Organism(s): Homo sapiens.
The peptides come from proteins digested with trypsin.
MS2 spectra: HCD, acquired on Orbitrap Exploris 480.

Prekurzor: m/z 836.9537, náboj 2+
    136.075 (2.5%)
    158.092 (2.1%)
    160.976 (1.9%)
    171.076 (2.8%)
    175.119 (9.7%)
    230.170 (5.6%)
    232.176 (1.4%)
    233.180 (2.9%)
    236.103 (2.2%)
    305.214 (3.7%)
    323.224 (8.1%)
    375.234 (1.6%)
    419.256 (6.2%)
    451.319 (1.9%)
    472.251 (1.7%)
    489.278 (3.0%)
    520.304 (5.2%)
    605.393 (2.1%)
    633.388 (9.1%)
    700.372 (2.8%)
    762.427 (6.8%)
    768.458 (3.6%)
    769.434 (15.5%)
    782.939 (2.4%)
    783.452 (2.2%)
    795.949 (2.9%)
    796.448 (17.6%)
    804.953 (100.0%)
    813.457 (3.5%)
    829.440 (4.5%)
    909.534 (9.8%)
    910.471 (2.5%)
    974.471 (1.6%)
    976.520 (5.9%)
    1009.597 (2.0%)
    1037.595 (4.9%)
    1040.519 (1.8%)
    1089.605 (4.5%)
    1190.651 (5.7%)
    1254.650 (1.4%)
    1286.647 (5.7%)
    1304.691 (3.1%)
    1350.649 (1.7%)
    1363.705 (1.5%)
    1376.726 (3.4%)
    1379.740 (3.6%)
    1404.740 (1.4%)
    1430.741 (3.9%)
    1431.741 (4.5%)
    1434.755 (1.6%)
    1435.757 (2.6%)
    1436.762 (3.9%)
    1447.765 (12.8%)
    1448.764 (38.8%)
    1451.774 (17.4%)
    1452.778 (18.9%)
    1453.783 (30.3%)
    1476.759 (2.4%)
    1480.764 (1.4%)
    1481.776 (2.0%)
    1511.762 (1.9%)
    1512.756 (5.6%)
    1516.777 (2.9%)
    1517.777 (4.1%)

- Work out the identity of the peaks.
  136.075 [Y immonium]; 158.092 [y1-17]; 175.119 [y1]; 305.214 [tag ion]; 375.234 [y3]; 419.256 [b1]; 472.251 [y4-17]; 489.278 [y4]; 520.304 [b2]; 605.393 [a3]; 633.388 [b3]; 700.372 [y6-64]; 768.458 [a4]; 796.448 [b4]; 804.953 [p-64^2]; 813.457 [y7-64]; 909.534 [b5]; 976.520 [y8-64]; 1009.597 [a6]; 1037.595 [b6]; 1040.519 [y8]; 1089.605 [y9-64]; 1190.651 [y10-64]; 1254.650 [y10]; 1480.764 [b10-18]; 1481.776 [b10-18 M+1]

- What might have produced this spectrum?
  (+304.21)-NTLYLQM(+15.99)NSLR 0.99

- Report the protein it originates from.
  Immunoglobulin heavy variable 3-30-5 (IGHV3-30-5, P0DP03), residues 96 to 106; number of other genes with the same peptide: 6.

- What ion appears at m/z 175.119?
  The ion y1 gives the peak at m/z 175.119; it corresponds to the last residue (R), charge 1+.

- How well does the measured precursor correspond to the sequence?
  That is an error of -0.6 ppm, since the calculated m/z is 836.9542.